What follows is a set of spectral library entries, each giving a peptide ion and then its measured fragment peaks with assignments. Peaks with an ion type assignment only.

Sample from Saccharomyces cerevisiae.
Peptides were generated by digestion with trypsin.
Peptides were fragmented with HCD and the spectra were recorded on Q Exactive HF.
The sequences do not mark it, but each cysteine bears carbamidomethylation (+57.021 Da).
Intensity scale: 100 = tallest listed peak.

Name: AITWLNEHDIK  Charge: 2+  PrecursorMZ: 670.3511
102.055;11.2 Imm-E
110.072;22.0 Imm-H
129.102;38.1 y1-H2O+
130.086;21.9 y1-NH3+
147.113;42.7 y1+
157.134;100.0 a2+
159.092;39.7 Imm-W
185.129;52.6 b2+
260.196;30.2 y2+
268.165;9.7 b3-H2O+
286.176;17.2 b3+
375.227;10.7 y3+
454.245;7.6 b4-H2O+
496.177;14.7 internal-NEHD
512.284;20.5 y4+
578.295;9.7 y9++
641.327;9.9 y5+
738.350;9.7 y6-NH3+
755.369;35.6 y6+
868.451;53.6 y7+
1054.531;21.2 y8+
1155.580;25.3 y9+
Certainty: firm, 99%

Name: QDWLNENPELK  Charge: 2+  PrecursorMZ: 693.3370
129.102;37.5 y1-H2O+
130.086;20.0 y1-NH3+
147.113;33.7 y1+
159.092;100.0 Imm-W
199.109;11.7 internal-PE-CO
216.097;15.7 a2+
226.082;29.9 b2-H2O+
227.066;17.0 b2-NH3+
227.103;25.1 internal-PE
244.093;54.8 b2+
260.197;33.6 y2+
340.188;14.8 internal-PEL
412.161;12.5 b3-H2O+
413.145;32.9 b3-NH3+
430.173;30.5 b3+
486.293;84.0 y4+
525.247;10.0 b4-H2O+
526.229;8.9 b4-NH3+
543.258;8.1 b4+
600.338;29.6 y5+
684.332;30.4 p-H2O++
729.376;29.9 y6+
768.327;10.5 b6-H2O+
826.389;12.6 y7-NH3+
843.422;98.9 y7+
882.367;21.8 b7-H2O+
939.475;9.8 y8-NH3+
956.503;50.0 y8+
1108.460;13.3 b9-H2O+
1142.581;31.5 y9+
Certainty: firm, 99%

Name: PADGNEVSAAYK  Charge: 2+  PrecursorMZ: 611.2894
102.055;9.2 Imm-E
129.102;52.9 y1-H2O+
130.086;32.1 y1-NH3+
136.076;42.2 Imm-Y
141.067;7.3 internal-SA-H2O
141.102;100.0 a2+
147.113;57.6 y1+
159.077;6.7 internal-SA
169.097;56.6 b2+
230.113;6.4 internal-SAA
244.091;7.6 internal-NE
256.127;7.6 a3+
284.124;30.1 b3+
301.114;6.1 internal-GNE
310.176;36.9 y2+
341.145;10.3 b4+
381.214;18.2 y3+
416.142;9.0 internal-DGNE
438.159;11.4 b5-NH3+
452.250;15.6 y4+
455.186;7.6 b5+
539.284;41.5 y5+
567.200;8.8 b6-NH3+
584.227;15.7 b6+
638.355;21.5 y6+
683.295;7.3 b7+
752.321;6.1 b8-H2O+
767.395;12.6 y7+
841.368;5.8 b9+
881.435;7.6 y8+
938.456;23.1 y9+
1053.484;48.9 y10+
1124.522;46.9 y11+
Certainty: firm, 99%

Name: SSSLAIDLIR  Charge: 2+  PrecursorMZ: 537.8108
147.077;23.5 a2+
157.061;12.6 b2-H2O+
175.072;15.5 b2+
175.119;24.0 y1+
244.093;46.4 b3-H2O+
262.104;10.5 b3+
288.203;5.4 y2+
300.154;6.2 internal-AID
357.177;8.5 b4-H2O+
401.287;29.3 y3+
516.315;35.5 y4+
629.398;54.2 y5+
700.435;100.0 y6+
813.521;21.3 y7+
900.552;28.0 y8+
Certainty: firm, 99%